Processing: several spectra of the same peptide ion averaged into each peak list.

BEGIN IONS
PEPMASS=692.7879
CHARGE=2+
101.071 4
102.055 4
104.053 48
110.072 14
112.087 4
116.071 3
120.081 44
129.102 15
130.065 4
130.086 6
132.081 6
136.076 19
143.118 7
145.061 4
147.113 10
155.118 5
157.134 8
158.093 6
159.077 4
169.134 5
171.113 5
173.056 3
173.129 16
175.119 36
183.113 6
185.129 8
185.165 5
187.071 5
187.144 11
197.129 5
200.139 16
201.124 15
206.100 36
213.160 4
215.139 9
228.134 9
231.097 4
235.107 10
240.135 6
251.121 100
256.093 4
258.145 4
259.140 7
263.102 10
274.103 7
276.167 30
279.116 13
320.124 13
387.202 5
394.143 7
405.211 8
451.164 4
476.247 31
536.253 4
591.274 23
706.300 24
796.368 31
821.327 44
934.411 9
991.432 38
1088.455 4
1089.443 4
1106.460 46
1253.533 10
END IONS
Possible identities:
  MFDGLDDDAETR | 99%
Modified residues: none; Calculated monoisotopic mass: 1383.5613 Da; Intensity explained: 67%
Interpreted peaks:
y1 175.119
y2 276.167
y3 405.211
y4 476.247
y5 591.274
y6 706.300
y7 821.327
y8 934.411
y9 991.432
y10 1106.460
y11 1253.533
b2 279.116
b3 394.143
b4 451.164
y1-NH3 158.093
y2-NH3 259.140
y3-H2O 387.202
y10-H2O 1088.455
y10-NH3 1089.443
a2 251.121
int(GL-CO) 143.118
int(DG-CO) 145.061
int(DA-CO) 159.077
int(GL) 171.113
int(DG) 173.056
int(DA) 187.071
int(ET) 231.097
int(FD-CO) 235.107
int(FD) 263.102
int(FDG) 320.124
imm(E) 102.055
imm(M) 104.053
imm(R-NH3) 112.087
imm(F) 120.081

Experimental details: The sample analysed here came from Escherichia coli. Spectra were acquired by HCD fragmentation.